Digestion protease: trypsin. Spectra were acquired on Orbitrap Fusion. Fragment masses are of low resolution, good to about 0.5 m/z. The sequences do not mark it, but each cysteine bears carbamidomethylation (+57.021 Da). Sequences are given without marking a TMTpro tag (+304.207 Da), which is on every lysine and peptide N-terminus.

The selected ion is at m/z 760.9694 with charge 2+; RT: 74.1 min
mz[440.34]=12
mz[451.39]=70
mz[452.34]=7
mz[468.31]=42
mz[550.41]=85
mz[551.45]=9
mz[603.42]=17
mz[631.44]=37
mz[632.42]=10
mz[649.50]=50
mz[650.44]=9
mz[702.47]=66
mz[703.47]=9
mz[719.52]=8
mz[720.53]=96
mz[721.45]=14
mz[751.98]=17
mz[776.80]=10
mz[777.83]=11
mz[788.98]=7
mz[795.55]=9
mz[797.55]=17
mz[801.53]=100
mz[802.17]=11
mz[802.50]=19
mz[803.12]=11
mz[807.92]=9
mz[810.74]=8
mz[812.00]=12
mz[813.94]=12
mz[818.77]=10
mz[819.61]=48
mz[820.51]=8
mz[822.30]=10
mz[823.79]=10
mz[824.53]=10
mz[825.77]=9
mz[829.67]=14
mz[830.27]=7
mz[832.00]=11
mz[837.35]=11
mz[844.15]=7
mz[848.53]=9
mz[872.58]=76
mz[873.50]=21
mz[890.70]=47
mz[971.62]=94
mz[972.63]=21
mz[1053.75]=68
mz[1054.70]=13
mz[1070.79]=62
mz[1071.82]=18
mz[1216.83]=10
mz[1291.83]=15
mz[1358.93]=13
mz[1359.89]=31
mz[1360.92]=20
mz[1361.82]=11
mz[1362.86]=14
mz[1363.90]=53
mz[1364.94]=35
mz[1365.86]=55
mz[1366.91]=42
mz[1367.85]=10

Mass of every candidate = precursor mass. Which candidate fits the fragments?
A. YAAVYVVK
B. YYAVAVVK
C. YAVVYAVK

B, i.e. YYAVAVVK.

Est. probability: 99%
Labelled peaks: 801.53 b4, 720.53 y4, 971.62 b6, 550.41 y2, 872.58 b5, 451.39 y1, 1053.75 y7, 702.47 b3, 1070.79 b7, 649.50 y3, 819.61 y5, 890.70 y6, 468.31 b1, 631.44 b2, 972.63 b6 isotope, 873.50 b5 isotope, 1071.82 b7 isotope, 751.98 prec-H2O 2+, 603.42 a2, 721.45 y4 isotope, 1054.70 y7 isotope, 440.34 a1, 632.42 b2 isotope, 650.44 y3 isotope, 703.47 b3 isotope, 551.45 y2 isotope, 820.51 y5 isotope, 452.34 y1 isotope